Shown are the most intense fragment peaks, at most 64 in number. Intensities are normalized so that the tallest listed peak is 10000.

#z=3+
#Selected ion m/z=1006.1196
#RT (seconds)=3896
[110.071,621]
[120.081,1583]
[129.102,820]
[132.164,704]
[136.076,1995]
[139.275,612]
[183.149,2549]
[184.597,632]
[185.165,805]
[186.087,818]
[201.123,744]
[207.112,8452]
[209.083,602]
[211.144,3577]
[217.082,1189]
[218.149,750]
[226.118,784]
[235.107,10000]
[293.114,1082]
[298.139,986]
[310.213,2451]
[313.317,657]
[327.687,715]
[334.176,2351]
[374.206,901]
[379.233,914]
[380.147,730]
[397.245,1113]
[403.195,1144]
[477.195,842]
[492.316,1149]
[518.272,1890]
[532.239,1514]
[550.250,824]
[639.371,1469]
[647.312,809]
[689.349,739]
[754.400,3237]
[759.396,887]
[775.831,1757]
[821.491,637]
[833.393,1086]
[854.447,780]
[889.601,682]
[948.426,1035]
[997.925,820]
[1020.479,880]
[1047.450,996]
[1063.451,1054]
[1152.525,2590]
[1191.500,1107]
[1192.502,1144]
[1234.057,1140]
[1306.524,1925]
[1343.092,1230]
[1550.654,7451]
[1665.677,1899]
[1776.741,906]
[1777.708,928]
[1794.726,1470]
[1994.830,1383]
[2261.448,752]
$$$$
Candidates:
1. SFVTDYPIVSIEDPFDQDDWEHYAK: 55%
2. SFVSEYPIVSIEDPFDQDDWEHYAK: 35%
More than one peptide fits the precursor and some of the fragments.
Measured neutral mass: 3015.337 Da
Peak assignments for the leading candidate: 218.149 = y2+; 518.272 = y4+; 647.312 = y5+; 833.393 = y6+; 948.426 = y7+; 1063.451 = y8+; 1191.500 = y9+; 1306.524 = y10+; 1550.654 = y12+; 775.831 = y12++; 1665.677 = y13+; 1794.726 = y14+; 1994.830 = y16+; 997.925 = y16++; 1047.450 = y17++; 1152.525 = y19++; 1234.057 = y20++; 235.107 = b2+; 334.176 = b3+; 550.250 = b5+; 129.102 = y1-H2O+; 201.123 = y2-NH3+; 1777.708 = y14-NH3+; 532.239 = b5-H2O+; 207.112 = a2+; 183.149 = internal PI-CO; 211.144 = internal PI; 217.082 = internal TD; 310.213 = internal PIV; 374.206 = internal YPI; 380.147 = internal TDY; 397.245 = internal PIVS; 477.195 = internal TDYP; 639.371 = internal PIVSIE; 110.071 = H immonium; 120.081 = F immonium; 136.076 = Y immonium; 1192.502 = y9+ isotope

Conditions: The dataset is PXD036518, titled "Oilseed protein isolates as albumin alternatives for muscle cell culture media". Sample conditions: organism: Brassica napus; material: rapeseed protein isolate; extract: alkaline extraction, acid precipitation, soluble at pH 7.2, ultrafiltration 3 kDa. Digest: trypsin. Fragmentation was carried out by HCD, with Orbitrap Exploris 480 as the instrument.